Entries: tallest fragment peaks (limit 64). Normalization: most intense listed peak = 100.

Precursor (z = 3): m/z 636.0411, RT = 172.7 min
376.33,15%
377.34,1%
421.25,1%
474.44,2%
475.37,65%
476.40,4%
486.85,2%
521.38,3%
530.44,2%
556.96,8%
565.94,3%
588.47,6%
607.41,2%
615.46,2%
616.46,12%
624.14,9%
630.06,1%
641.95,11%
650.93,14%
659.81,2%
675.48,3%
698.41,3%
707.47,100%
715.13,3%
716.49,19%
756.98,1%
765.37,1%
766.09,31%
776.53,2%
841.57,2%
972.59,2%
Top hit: [TMT6plex]-QLQEIMSATSIVK[TMT6plex] - 0.99
PTMs: a TMT 6/10/11-plex tag on the N-terminus and a TMT 6/10/11-plex tag on K13 | Calculated monoisotopic mass: 1905.1011 Da | Precursor error: +0.2 ppm | Intensity explained: 88% | Backbone bonds with an ion: 7 of 12 | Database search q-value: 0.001 | Taxon: Homo sapiens | Precursor neutral mass: 1905.101 Da
Peak labels:
376.33: y1
475.37: y2
588.47: y3
675.48: y4
776.53: y5
841.57: b5
972.59: b6
486.85: b6 2+
565.94: b8 2+
616.46: b9 2+
716.49: b11 2+
766.09: b12 2+
521.38: b7-H2O 2+
556.96: b8-H2O 2+
607.41: b9-H2O 2+
650.93: b10-H2O 2+
707.47: b11-H2O 2+
377.34: y1 isotope
476.40: y2 isotope

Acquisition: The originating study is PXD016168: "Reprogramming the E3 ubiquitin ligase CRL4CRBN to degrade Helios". The biological material was derived from Homo sapiens. Conditions of this sample: run type: fraction series; strain: Jurkat; material: cells; health: T-cell acute lymphoblastic leukemia cell line; time: 4 hours; tmt channels: vehicle (DMSO) x3, ALV1 1 µM, ALV2 1 µM; fraction: 22. Proteolysis: trypsin. Fragmentation by CID; spectra measured on Orbitrap Fusion Lumos. Fragment masses are of low resolution, good to about 0.5 m/z.